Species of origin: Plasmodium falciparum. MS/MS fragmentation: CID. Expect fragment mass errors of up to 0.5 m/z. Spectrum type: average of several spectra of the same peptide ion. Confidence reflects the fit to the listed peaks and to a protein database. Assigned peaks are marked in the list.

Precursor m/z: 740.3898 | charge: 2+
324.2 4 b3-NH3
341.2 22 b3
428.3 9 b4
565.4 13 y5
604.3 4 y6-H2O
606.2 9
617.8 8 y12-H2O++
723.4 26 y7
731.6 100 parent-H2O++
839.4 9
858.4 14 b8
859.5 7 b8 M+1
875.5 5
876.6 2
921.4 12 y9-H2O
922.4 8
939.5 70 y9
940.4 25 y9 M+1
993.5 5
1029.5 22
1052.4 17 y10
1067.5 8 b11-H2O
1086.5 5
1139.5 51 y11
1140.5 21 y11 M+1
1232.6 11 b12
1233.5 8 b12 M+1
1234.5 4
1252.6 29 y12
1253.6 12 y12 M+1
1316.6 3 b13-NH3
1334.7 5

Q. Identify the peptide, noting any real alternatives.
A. NILSITDTGIGM(+15.99)TK
Est. probability: 0.99
Not ruled out: none

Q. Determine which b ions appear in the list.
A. b3, b4, b8 and b12.